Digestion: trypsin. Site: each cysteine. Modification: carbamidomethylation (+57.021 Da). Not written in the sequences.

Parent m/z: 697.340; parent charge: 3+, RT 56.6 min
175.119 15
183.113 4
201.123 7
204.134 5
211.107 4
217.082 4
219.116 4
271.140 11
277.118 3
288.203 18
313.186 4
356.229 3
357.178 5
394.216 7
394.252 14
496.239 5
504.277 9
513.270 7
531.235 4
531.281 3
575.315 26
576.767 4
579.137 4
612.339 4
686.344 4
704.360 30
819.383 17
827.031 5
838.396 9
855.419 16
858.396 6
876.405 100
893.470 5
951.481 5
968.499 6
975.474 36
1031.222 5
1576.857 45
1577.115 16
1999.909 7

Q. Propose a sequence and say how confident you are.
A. VGNLEVQDLM[Oxidation]VGDEASELR, probability 0.99

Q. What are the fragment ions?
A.
- 876.405: y8
- 975.474: y9
- 704.360: y6
- 575.315: y5
- 288.203: y2
- 819.383: y7
- 855.419: b8
- 175.119: y1
- 271.140: b3
- 838.396: b8-NH3
- 504.277: y4
- 513.270: b5
- 968.499: b9
- 858.396: y8-H2O
- 357.178: internal NLE
- 951.481: b9-NH3
- 496.239: b5-NH3
- 612.339: b6
- 686.344: y6-H2O
- 217.082: internal SE

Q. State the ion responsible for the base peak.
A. At m/z 876.405: y8, corresponding to the last 8 residues (GDEASELR), charge 1+.

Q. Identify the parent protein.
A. Actin-related protein 2 (A0A3Q0KJR3), residues 49 to 67 (other genes whose proteins hold it: 1).

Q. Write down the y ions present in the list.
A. y1, y2, y4, y5, y6, y7, y8 and y9.